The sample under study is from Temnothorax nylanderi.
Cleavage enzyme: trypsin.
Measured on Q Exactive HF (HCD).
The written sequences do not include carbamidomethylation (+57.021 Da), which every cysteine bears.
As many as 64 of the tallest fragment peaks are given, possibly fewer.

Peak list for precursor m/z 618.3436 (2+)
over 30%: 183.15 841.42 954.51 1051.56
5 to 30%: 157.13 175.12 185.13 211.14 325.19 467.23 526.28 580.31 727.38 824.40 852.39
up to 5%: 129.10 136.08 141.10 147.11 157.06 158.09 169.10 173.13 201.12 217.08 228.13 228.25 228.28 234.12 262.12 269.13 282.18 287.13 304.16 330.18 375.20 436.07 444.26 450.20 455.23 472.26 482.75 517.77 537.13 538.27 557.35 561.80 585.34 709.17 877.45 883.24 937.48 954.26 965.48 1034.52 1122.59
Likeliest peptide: LAPINFLYER, firm, 99%
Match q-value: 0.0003
Precursor neutral mass: 1234.673 Da
Order not shown by the fragments: none
What each peak is: 136.08 -> Y immonium, 141.10 -> int AP-CO, 157.13 -> a2, 158.09 -> y1-NH3, 169.10 -> int AP, 175.12 -> y1, 183.15 -> int PI-CO, 185.13 -> b2, 211.14 -> int PI, 228.13 -> int IN, 234.12 -> int NF-CO, 262.12 -> int NF, 282.18 -> b3, 287.13 -> y2-NH3, 304.16 -> y2, 325.19 -> int PIN, 375.20 -> int INF, 450.20 -> y3-NH3, 467.23 -> y3, 472.26 -> int PINF, 517.77 -> y8-NH3++, 526.28 -> y8++, 538.27 -> int NFLY, 561.80 -> y9++, 580.31 -> y4, 727.38 -> y5, 824.40 -> y6-NH3, 841.42 -> y6, 937.48 -> y7-NH3, 954.51 -> y7, 1034.52 -> y8-NH3, 1051.56 -> y8, 1122.59 -> y9